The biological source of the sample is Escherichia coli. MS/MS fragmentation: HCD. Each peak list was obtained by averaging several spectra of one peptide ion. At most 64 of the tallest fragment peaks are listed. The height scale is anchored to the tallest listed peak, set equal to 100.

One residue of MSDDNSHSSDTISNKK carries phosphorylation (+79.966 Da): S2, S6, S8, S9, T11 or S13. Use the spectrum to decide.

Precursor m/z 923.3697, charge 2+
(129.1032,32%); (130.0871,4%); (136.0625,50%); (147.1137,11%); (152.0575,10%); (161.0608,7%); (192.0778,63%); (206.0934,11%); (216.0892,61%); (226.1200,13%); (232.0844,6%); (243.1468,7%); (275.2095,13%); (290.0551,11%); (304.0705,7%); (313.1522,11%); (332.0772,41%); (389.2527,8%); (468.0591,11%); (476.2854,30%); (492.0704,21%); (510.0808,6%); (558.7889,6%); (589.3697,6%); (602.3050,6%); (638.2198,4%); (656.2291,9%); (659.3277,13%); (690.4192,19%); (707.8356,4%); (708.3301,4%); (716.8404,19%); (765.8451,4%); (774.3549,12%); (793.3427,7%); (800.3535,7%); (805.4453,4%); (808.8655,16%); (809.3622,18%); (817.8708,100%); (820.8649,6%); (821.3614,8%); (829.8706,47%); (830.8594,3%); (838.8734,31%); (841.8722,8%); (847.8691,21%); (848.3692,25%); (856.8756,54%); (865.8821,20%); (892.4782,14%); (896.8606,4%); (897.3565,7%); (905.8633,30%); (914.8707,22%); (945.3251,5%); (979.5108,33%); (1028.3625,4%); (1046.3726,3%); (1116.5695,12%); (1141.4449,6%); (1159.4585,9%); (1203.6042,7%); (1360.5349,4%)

The modification resides on S2; written in full, MS(ph)DDNSHSSDTISNKK. With the modification on S2 there is a fit to y(12)++ at 659.3277, y(13)++ at 716.8404 and y(14)++ at 774.3549; with it on S6 there is not. Evidence: y(12)++ at 659.3277, y(13)++ at 716.8404 and y(9) at 979.5108. Fits S2. Does not fit S8. Looking at y(13)++ at 716.8404, y(8) at 892.4782 and y(9) at 979.5108, the match is with S2, not with S9.

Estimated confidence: 99%
Annotated peaks: 147.1137 y(1), 275.2095 y(2), 389.2527 y(3), 476.2854 y(4), 589.3697 y(5), 690.4192 y(6), 805.4453 y(7), 892.4782 y(8), 979.5108 y(9), 1116.5695 y(10), 558.7889 y(10)++, 1203.6042 y(11), 602.3050 y(11)++, 659.3277 y(12)++, 716.8404 y(13)++, 774.3549 y(14)++, 129.1032 y(1)-H2O, 130.0871 y(1)-NH3, 707.8356 y(13)-H2O++, 708.3301 y(13)-NH3++, 765.8451 y(14)-NH3++, 808.8655 y(15)-H3PO4++, 809.3622 y(15)-H3PO4++ isotope